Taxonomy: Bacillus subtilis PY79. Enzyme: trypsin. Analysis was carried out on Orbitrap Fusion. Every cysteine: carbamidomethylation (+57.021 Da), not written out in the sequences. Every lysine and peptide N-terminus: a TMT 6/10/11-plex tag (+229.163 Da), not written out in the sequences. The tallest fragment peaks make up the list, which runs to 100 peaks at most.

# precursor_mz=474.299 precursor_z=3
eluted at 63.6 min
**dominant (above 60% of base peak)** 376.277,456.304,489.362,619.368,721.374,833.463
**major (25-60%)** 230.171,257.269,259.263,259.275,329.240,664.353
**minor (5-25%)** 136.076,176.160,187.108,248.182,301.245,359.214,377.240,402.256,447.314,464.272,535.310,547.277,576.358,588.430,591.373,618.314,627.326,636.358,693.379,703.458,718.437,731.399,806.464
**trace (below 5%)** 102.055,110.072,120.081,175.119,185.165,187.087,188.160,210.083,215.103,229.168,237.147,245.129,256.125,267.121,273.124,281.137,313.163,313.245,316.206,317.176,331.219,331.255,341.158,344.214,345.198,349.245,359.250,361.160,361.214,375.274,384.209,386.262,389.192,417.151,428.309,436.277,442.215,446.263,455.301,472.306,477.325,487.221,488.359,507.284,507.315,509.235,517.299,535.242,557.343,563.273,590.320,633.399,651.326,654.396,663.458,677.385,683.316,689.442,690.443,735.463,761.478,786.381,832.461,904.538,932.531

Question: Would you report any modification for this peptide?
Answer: No, there is none to report.

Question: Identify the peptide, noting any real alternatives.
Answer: FIDLDVIK [0.98]

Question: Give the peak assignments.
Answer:
mz,ion
376.277,y1
489.362,y2
588.430,y3
703.458,y4
377.240,b1
718.437,b4
833.463,b5
932.531,b6
359.250,y1-NH3
349.245,a1
690.443,a4
904.538,a6
120.081,Imm-F
230.171,cleaved tag

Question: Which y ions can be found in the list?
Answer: y1, y2, y3 and y4.